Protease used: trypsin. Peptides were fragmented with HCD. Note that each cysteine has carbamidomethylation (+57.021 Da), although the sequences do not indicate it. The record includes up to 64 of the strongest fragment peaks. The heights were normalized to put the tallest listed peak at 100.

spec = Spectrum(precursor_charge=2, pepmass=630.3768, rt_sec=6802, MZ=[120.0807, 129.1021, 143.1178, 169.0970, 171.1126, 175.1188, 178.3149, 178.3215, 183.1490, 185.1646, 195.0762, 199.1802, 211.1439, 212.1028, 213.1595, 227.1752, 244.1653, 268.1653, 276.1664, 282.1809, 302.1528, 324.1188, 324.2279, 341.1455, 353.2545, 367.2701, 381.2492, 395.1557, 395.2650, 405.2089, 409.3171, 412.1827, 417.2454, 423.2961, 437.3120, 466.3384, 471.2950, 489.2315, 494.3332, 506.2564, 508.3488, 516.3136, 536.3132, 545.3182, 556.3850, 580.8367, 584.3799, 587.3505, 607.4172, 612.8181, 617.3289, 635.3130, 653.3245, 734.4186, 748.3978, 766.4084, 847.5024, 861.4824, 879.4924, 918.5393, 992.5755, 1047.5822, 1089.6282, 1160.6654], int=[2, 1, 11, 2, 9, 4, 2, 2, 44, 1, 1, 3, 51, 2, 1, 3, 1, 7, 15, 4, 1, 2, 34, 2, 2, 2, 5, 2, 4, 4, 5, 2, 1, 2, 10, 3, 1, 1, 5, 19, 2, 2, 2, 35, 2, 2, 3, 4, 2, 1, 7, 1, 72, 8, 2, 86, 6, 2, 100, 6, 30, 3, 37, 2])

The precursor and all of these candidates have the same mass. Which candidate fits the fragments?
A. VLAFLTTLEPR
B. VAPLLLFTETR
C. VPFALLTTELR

Answer: B

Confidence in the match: probable, 90%
Explained peaks: immonium F (120.0807), a2 (143.1178), internal AP (169.0970), b2 (171.1126), y1 (175.1188), internal PL-CO (183.1490), internal LL-CO (199.1802), internal PL (211.1439), internal LL (227.1752), b3 (268.1653), y2 (276.1664), internal APL (282.1809), internal PLL (324.2279), a4 (353.2545), b4 (381.2492), internal APLL (395.2650), y3 (405.2089), internal PLLL (437.3120), a5 (466.3384), y4-NH3 (489.2315), b5 (494.3332), y4 (506.2564), y9-H2O++ (536.3132), y9++ (545.3182), y10++ (580.8367), internal PLLLF (584.3799), b6 (607.4172), y5-H2O (635.3130), y5 (653.3245), y6-H2O (748.3978), y6 (766.4084), y7-H2O (861.4824), y7 (879.4924), y8 (992.5755), y9 (1089.6282), y10 (1160.6654)